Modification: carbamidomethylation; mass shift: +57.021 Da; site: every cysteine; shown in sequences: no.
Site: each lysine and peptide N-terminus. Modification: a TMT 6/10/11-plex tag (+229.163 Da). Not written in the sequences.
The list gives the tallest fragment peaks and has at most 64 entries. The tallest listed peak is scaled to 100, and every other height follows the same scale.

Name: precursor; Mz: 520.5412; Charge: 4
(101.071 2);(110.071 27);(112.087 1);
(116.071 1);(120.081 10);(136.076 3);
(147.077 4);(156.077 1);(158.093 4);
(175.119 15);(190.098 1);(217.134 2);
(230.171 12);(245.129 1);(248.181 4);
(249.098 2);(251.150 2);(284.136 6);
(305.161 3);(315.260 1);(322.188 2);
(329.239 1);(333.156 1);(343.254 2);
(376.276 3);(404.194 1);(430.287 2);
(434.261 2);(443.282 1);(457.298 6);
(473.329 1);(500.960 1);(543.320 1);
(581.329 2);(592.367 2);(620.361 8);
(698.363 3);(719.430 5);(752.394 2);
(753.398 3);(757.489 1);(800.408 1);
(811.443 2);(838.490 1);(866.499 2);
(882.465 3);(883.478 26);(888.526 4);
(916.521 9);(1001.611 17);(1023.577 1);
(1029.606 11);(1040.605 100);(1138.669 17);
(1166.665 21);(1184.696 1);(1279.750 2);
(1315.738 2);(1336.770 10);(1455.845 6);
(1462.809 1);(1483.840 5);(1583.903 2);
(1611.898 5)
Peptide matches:
1) FSRPAQLHIGFQALHQ (near certain, 99%)
Matched intensity: 44%
Protein match: Ubiquitin-like modifier-activating enzyme 1 (UBA1, P22314)
Protein positions: 323-338
Observed mass: 2078.136 Da
Peak assignments: Imm-Q (101.071); Imm-H (110.071); Imm-R-NH3 (112.087); Imm-F (120.081); y1 (147.077); tag ion (230.171); y2 (284.136); internal ALH (322.188); internal GFQ (333.156); internal GFQA (404.194); y7 (800.408); a6 (888.526); b6 (916.521); a7 (1001.611); b7 (1029.606); a8 (1138.669); b8 (1166.665); b9 (1279.750); b10 (1336.770); a11 (1455.845); b11 (1483.840); a12 (1583.903); b12 (1611.898)

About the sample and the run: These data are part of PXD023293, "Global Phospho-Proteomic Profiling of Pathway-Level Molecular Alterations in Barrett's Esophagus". Organism(s): Homo sapiens. Conditions of this sample: material: esophageal biopsy; multiplexed: Barrett's esophagus, paired adjacent normal and non-Barrett's control biopsies. Enzymatic digestion was performed using trypsin. Instrument used: Q Exactive HF-X. Fragment peaks have been charge-reduced to 1+ wherever their charge could be determined.